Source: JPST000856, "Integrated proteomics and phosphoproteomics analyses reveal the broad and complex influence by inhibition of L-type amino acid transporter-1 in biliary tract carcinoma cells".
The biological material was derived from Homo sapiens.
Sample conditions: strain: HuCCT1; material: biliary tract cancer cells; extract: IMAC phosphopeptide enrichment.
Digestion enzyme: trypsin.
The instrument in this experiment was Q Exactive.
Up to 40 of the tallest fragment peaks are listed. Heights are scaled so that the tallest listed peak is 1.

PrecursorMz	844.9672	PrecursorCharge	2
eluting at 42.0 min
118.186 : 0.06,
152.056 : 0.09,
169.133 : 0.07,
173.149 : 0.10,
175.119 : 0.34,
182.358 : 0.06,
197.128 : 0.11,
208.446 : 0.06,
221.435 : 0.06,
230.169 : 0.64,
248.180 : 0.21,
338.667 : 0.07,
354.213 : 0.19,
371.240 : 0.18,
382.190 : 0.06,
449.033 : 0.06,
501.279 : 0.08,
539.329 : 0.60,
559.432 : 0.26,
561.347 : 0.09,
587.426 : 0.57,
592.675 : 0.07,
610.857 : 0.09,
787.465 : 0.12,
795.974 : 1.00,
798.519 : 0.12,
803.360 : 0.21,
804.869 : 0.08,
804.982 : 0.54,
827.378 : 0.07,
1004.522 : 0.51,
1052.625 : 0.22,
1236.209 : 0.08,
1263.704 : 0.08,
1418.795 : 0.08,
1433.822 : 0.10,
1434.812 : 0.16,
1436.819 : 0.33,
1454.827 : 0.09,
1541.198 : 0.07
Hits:
  (tmt)-K(tmt)PNAGGS(ph)PAPVR | 0.90
PTMs: a TMT 6/10/11-plex tag on the N-terminus, a TMT 6/10/11-plex tag on K1 and phosphorylation on S7
Share of listed intensity explained: 61%
Bond coverage: 5 of 11
Protein match: MAP7 domain-containing protein 1 (MAP7D1, Q3KQU3)
Residues: 393-404
Protein's organism: Homo sapiens
Measured neutral mass: 1687.920 Da
Residues the ladder does not order: P2-N3, A4-S7, P8-A9, P10-V11
Peak identities: 169.133 is int. PV-CO | 175.119 is y_1 | 197.128 is int. PV | 230.169 is intact tag | 354.213 is y_3-NH3 | 371.240 is y_3 | 539.329 is y_5 | 559.432 is a_1 | 587.426 is b_1 | 610.857 is b_9-H3PO4²⁺ | 795.974 is precursor-H3PO4²⁺ | 798.519 is b_3 | 1004.522 is y_11-H3PO4 | 1052.625 is b_7-H3PO4